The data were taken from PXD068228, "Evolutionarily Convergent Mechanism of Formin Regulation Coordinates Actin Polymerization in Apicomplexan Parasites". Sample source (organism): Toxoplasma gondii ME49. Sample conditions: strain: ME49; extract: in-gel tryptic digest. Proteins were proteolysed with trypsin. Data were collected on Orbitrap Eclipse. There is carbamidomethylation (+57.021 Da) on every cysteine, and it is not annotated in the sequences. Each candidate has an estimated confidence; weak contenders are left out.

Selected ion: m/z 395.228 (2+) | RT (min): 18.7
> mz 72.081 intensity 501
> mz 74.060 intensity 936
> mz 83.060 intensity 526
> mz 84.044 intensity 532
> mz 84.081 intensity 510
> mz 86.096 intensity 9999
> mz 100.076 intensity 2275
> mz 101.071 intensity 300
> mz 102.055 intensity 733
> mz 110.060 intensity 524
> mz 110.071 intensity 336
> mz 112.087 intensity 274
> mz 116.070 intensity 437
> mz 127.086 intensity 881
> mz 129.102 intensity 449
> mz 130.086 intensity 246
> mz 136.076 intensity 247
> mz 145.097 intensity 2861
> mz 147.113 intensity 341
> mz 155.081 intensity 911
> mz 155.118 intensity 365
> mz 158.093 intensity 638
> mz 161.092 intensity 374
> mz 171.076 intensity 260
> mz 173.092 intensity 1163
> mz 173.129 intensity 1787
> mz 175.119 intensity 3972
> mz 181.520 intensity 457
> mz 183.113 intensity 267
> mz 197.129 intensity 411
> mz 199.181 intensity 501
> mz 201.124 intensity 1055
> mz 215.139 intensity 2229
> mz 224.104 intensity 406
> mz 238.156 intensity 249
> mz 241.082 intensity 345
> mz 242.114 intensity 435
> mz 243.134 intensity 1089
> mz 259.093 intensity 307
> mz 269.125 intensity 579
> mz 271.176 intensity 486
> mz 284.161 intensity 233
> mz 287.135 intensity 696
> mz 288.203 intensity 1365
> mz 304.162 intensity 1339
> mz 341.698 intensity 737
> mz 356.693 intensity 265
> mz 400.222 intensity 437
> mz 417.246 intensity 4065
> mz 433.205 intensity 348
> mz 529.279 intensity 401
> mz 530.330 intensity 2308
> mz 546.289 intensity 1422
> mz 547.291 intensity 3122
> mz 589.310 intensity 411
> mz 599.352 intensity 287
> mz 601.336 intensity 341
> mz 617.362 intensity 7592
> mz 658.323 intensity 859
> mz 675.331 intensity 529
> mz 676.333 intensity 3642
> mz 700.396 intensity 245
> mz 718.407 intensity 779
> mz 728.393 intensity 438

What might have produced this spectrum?
ATSLIER (secure, 99%)

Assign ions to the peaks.
T immonium = 74.060, E-H2O immonium = 84.044, L/I immonium = 86.096, E immonium = 102.055, R-NH3 immonium = 112.087, a2 = 145.097, b2-H2O = 155.081, y1-NH3 = 158.093, b2 = 173.092, SL-CO internal = 173.129, y1 = 175.119, SL-H2O internal = 183.113, SL internal = 201.124, IE-CO internal = 215.139, b3-H2O = 242.114, IE internal = 243.134, y2-NH3 = 287.135, y2 = 304.162, y3-NH3 = 400.222, y3 = 417.246, y4 = 530.330, y5-H2O = 599.352, y5 = 617.362, y6-H2O = 700.396, y6 = 718.407

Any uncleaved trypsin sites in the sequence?
Count: 0.

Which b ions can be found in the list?
b2.

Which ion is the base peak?
The annotation at m/z 86.096 is L/I immonium, which stands for the immonium ion of leucine or isoleucine.